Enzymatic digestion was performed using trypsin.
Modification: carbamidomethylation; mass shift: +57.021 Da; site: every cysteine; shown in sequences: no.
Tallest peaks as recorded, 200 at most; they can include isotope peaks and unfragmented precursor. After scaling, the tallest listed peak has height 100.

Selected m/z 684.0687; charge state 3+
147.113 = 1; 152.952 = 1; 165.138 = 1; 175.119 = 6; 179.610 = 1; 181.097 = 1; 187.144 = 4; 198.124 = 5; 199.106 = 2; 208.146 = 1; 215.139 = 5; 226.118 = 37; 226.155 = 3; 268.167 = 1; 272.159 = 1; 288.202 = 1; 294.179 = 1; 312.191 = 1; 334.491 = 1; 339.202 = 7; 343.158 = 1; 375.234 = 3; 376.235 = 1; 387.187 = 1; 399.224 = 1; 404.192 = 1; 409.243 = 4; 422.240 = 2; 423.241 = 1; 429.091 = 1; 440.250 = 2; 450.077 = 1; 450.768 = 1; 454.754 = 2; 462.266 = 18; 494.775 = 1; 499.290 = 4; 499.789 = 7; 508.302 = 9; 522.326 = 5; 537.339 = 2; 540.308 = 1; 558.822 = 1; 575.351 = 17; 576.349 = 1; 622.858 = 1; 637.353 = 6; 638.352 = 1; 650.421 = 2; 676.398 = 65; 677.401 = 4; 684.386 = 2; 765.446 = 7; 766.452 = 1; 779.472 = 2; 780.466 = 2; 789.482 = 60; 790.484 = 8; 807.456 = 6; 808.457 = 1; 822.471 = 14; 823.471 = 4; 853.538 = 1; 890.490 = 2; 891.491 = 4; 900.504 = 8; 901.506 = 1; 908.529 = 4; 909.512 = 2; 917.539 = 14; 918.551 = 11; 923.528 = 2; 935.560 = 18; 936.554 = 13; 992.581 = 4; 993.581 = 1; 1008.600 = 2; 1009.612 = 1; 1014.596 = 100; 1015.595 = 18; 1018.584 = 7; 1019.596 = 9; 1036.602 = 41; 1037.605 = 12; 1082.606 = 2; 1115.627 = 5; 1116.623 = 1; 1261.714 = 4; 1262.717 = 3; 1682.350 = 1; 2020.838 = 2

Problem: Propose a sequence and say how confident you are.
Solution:
#1 KPPTIIDGLTPQITLSSIR (prob. 0.99)

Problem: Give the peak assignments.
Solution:
175.119: y1
179.610: y3-17^2+
181.097: internal-PT-18
187.144: internal-TI-28
198.124: internal-PQ-28
199.106: internal-PT
208.146: b2-18
215.139: internal-TI
226.118: internal-PQ
226.155: b2
272.159: internal-GLT
288.202: y2
294.179: internal-PTI-18
312.191: internal-PTI
339.202: internal-PQI
375.234: y3
376.235: y3 isotope
387.187: internal-DGLT
399.224: internal-IIDG
409.243: internal-PPTI
440.250: internal-LTPQ
462.266: y4
499.290: y9-17^2+
522.326: internal-PPTII
537.339: b5
558.822: b11-17^2+
575.351: y5
637.353: internal-PPTIID
638.352: internal-PPTIID isotope
650.421: b6
676.398: y6
677.401: y6 isotope
765.446: b7
766.452: b7 isotope
789.482: y7
790.484: y7 isotope
822.471: b8
823.471: b8 isotope
917.539: y8
935.560: b9
1014.596: y9
1015.595: y9 isotope
1018.584: b10-18
1019.596: b10-18 isotope
1036.602: b10
1037.605: b10 isotope
1261.714: b12
1262.717: b12 isotope

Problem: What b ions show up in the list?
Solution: b2, b5, b6, b7, b8, b9, b10 and b12.

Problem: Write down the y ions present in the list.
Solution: y1, y2, y3, y4, y5, y6, y7, y8 and y9.